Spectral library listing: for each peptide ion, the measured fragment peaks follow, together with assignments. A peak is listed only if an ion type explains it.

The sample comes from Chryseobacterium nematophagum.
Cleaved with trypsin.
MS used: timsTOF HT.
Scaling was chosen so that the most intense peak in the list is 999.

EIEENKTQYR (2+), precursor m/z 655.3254
338.181 218 y2
466.243 310 y3
469.741 239 y7++
501.224 215 b4
525.746 193 y8-NH3++
534.253 344 y8++
567.291 478 y4
590.802 441 y9++
646.802 476 precursor-NH3++
695.383 308 y5
791.423 473 y6-H2O
809.431 483 y6
938.470 663 y7
1067.511 999 y8
Posterior probability: 0.99

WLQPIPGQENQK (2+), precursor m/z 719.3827
272.176 189 a2
300.171 173 b2
339.202 51 int. LQP
389.214 29 y3
411.204 63 b3-NH3
428.231 268 b3
518.262 52 y4
525.281 45 b4
526.225 30 int. PGQEN
621.341 44 b5-NH3
638.367 42 b5
654.286 50 int. PGQENQ
703.338 71 y6
782.384 28 y7-H2O
783.368 79 y7-NH3
800.388 148 y7
913.471 68 y8
992.518 43 y9-H2O
1010.528 999 y9
1120.577 342 y10-H2O
1138.589 202 y10
1273.641 35 b11-H2O
Posterior probability: 0.99

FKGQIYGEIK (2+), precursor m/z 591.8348
446.261 101 y4
518.297 256 y9++
574.333 91 b5
609.323 246 y5
722.407 197 y6
737.395 102 b6
850.466 66 y7
889.478 62 y8-H2O
907.488 999 y8
923.456 89 b8
Posterior probability: 0.99